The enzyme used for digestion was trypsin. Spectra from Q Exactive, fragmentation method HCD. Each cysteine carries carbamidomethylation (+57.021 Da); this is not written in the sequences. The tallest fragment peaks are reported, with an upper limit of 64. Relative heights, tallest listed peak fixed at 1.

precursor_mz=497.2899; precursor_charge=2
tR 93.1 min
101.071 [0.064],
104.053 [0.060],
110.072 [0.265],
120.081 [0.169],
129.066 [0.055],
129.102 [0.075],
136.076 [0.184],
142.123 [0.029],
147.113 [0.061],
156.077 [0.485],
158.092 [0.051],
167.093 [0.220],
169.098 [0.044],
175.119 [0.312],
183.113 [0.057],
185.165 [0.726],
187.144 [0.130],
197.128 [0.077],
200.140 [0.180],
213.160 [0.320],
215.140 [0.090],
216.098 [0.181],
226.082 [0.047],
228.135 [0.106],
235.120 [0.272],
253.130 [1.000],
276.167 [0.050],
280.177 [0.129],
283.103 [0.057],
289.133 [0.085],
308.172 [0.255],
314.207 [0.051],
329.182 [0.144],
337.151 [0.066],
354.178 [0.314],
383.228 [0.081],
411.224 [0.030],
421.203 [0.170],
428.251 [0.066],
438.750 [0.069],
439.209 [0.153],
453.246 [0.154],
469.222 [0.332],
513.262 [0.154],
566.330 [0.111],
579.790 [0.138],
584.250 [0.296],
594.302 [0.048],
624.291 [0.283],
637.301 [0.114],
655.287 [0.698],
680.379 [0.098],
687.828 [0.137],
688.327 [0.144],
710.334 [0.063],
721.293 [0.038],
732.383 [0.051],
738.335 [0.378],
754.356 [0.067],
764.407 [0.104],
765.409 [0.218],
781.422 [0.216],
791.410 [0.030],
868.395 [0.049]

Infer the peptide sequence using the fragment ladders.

The precursor sits at m/z 497.2899 with charge 2+, so the neutral mass is 992.565 Da.

y-ion series, C-terminus onward, starting at 19.018 (water plus a proton):
y1 156.077: +137.059 = H
y2 253.130: +97.053 = P
y3 354.178: +101.048 = T
y4 453.246: +99.068 = V
y5 566.330: +113.084 = L/I
y6 680.379: +114.049 = N
y7 781.422: +101.043 = T
Remainder from the last y ion to MH+: 212.15 = perhaps L/I + V (order unknown)

b-ion series, N-terminus onward, starting at 1.007 (a proton):
b2 213.160: +212.153 = perhaps L/I + V (order unknown)
b3 314.207: +101.047 = T
b4 428.251: +114.044 = N

Combined: (212.153 Da)TNLVTPH. These steps give only the mass of each gap. I and L are not distinguished.

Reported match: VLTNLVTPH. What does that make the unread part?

The gap of 212.153 is VL, calculated 212.152.
Peptide mass: 992.565 Da (calculated).

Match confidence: confident, 99%
Marked peaks: immonium H at 110.072 | y1 at 156.077 | a2 at 185.165 | b2 at 213.160 | y2-H2O at 235.120 | y2 at 253.130 | b3 at 314.207 | internal-LTN at 329.182 | y3 at 354.178 | b4-NH3 at 411.224 | b4 at 428.251 | y8-H2O 2+ at 438.750 | y4 at 453.246 | y5 at 566.330 | y6 at 680.379 | y7 at 781.422